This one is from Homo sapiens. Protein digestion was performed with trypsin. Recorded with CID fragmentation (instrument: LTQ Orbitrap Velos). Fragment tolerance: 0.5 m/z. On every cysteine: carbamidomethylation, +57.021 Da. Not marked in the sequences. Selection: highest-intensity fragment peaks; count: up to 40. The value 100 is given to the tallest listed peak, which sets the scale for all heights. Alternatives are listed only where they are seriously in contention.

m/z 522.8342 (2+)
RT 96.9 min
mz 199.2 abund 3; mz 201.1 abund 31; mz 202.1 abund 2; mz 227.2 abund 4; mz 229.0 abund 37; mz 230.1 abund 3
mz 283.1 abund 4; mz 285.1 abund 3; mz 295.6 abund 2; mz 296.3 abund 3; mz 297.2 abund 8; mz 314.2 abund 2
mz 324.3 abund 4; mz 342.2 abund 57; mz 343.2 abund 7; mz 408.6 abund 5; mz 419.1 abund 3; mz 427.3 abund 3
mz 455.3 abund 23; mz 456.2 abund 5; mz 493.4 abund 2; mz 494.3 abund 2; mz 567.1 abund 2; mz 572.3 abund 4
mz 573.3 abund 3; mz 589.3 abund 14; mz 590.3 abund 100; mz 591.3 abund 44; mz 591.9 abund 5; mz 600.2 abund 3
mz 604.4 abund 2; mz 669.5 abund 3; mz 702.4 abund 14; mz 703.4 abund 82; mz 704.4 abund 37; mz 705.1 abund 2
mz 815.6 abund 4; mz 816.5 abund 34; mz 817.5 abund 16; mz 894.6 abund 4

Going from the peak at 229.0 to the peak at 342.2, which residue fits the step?
Subtraction gives 113.2, which matches the residue mass of leucine or isoleucine (L/I) (113.1).

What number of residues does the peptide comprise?
Peptide length = 9 residues.

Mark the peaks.
201.1	a2
229.0	b2
295.6	y5²⁺
314.2	a3
324.3	b3-H2O
342.2	b3
427.3	a4
455.3	b4
456.2	b4 13C
572.3	y5-H2O
590.3	y5
591.3	y5 13C
703.4	y6
704.4	y6 13C
816.5	y7
817.5	y7 13C
894.6	b8

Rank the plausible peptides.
{"DLILPTIQK(+4.03)": "99%"}

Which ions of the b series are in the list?
b2, b3, b4 and b8.